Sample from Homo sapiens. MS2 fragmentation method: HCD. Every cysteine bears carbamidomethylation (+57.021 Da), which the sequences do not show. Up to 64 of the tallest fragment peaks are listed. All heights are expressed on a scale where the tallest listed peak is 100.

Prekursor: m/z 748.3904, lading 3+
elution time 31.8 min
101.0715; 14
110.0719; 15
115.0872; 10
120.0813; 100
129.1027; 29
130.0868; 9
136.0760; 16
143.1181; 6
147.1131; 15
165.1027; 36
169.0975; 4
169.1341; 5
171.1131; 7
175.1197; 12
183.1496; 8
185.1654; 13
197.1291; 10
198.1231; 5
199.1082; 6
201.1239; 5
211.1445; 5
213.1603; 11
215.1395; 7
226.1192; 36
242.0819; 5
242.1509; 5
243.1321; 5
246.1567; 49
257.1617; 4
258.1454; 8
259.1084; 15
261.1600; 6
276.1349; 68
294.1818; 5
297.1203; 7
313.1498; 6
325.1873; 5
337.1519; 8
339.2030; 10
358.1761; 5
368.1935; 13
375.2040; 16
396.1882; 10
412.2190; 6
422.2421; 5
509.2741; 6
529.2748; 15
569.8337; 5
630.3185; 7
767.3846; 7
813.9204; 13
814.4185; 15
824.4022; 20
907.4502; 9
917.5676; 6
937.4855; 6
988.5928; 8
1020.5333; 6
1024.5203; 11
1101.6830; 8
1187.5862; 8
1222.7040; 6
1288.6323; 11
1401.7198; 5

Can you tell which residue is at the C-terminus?
Arginine, written R.

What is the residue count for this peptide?
20 amino acid residues.

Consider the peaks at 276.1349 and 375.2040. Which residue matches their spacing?
They sit 99.0691 apart, and that matches valine (V) (residue mass 99.0684).

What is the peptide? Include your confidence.
FQVLEPQLTYSIGHTPADAR
Chance of being right: 99%

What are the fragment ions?
- y1+ +R, 175.1197
- y2+ +A, 246.1567
- y5+ +PAD, 529.2748
- y6+ +T, 630.3185
- y7+ +H, 767.3846
- y8+ +G, 824.4022
- y9+ +I, 937.4855
- y10+ +S, 1024.5203
- y11+ +Y, 1187.5862
- y12+ +T, 1288.6323
- y13+ +L, 1401.7198
- y15++ +PQ, 813.9204
- b2+ +FQ, 276.1349
- b3+ +V, 375.2040
- b2-NH3+, 259.1084
- b3-NH3+, 358.1761
- int. IG-CO, 143.1181
- int. PA, 169.0975
- int. IG, 171.1131
- int. VL-CO, 185.1654
- int. LT-H2O, 197.1291
- int. PQ-CO, 198.1231
- int. TP, 199.1082
- int. SI, 201.1239
- int. VL, 213.1603
- int. LT, 215.1395
- int. PQ, 226.1192
- int. QL, 242.1509
- int. SIG, 258.1454
- int. PQL, 339.2030
- imm(Q), 101.0715
- imm(H), 110.0719
- imm(F), 120.0813
- imm(Y), 136.0760
- y15++ 13C, 814.4185